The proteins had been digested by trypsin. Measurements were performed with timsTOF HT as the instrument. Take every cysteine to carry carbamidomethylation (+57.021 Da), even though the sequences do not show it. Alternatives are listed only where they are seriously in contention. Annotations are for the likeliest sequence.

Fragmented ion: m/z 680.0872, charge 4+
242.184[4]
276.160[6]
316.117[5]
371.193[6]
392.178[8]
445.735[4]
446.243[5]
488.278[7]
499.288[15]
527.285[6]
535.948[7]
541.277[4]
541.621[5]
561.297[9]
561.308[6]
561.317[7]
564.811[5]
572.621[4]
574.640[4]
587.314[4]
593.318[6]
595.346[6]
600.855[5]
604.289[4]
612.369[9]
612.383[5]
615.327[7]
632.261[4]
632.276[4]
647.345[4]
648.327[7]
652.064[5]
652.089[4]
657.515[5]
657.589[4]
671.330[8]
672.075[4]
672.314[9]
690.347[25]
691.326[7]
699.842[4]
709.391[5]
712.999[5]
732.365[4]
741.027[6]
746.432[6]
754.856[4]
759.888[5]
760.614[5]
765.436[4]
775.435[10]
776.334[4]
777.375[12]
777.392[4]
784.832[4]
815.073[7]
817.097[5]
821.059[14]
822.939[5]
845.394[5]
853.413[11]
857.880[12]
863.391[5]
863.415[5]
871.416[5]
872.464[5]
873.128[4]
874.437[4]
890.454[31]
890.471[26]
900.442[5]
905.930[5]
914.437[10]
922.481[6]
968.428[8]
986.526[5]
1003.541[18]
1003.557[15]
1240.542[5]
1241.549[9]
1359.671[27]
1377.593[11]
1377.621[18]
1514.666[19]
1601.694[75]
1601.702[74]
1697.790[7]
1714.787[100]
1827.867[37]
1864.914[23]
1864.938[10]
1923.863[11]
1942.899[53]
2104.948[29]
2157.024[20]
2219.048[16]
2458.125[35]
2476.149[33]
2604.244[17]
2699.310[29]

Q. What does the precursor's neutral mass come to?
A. A neutral mass of 2716.320 Da follows from (m/z − 1.00728) × 4.

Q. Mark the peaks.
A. {"y2 +EK": 276.160, "y4 +WV": 561.308, "y5 +E": 690.347, "y6 +Y": 853.413, "y7 +D": 968.428, "y10 +SGQ": 1240.542, "y11 +H": 1377.621, "y12 +H": 1514.666, "y13 +S": 1601.702, "y14 +I": 1714.787, "y14++": 857.880, "y15 +I": 1827.867, "y15++": 914.437, "y16 +D": 1942.899, "y18 +LY": 2219.048, "y20 +QE": 2476.149, "y21 +K": 2604.244, "b2 +LK": 242.184, "b4 +QE": 499.288, "b5 +L": 612.369, "b6 +Y": 775.435, "b7 +D": 890.454, "b7++": 445.735, "b8 +I": 1003.541, "b14+++": 541.277, "b16 +QD": 1864.914, "b18 +YE": 2157.024, "y15-NH3++": 905.930, "y20-H2O": 2458.125, "b5-NH3": 595.346, "b7-H2O": 872.464, "b8-NH3": 986.526, "b10-H2O++": 593.318, "int. QEL": 371.193}

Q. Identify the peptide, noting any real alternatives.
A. LKQELYDIISHHSGQDYEWVEK
ID confidence: 0.99

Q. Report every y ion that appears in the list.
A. y2, y4, y5, y6, y7, y10, y11, y12, y13, y14, y15, y16, y18, y20 and y21.